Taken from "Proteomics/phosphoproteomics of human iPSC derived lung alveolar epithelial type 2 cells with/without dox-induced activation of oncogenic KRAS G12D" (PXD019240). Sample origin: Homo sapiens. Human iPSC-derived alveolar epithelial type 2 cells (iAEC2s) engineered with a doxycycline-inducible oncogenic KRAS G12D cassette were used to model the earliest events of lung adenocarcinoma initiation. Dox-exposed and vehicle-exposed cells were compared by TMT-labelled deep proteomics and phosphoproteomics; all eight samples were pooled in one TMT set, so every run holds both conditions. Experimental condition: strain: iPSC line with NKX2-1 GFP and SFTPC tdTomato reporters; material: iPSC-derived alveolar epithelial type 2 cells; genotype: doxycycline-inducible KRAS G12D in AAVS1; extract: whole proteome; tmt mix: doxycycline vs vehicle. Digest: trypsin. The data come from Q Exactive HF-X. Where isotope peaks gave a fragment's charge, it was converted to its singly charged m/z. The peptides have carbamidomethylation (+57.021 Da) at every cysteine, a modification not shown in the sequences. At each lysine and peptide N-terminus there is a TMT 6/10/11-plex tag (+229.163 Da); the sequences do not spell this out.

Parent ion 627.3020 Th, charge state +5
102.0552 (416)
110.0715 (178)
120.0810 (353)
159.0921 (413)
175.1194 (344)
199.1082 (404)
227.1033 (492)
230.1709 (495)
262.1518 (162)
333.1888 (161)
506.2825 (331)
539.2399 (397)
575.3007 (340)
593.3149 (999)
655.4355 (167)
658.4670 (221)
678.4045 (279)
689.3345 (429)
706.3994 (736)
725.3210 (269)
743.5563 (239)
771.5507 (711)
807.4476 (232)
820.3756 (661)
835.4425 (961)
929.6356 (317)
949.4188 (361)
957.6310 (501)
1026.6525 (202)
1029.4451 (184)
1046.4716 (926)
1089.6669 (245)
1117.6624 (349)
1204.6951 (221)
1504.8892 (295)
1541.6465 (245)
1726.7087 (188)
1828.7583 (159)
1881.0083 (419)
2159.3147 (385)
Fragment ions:
ion	m/z
imm. E	102.0552
imm. H	110.0715
imm. F	120.0810
imm. W	159.0921
y1	175.1194
cleaved tag	230.1709
y4	539.2399
b2	658.4670
y5	725.3210
a3	743.5563
b3	771.5507
a4	929.6356
b4	957.6310
a5	1089.6669
b5	1117.6624
b6	1204.6951
y13	1726.7087
Top candidate: AKLWCSTTADYDRDHEWGFCR 0.90
Molecular formula: C132[13C]8H204N36[15N]2O40S2
Calculated monoisotopic mass: 3131.4748 Da
Matched intensity: 38%
Bonds covered: 9 of 20
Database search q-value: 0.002
Taxon: Homo sapiens
Stretches of unproven order: A1-K2, A9-E16, G18-C20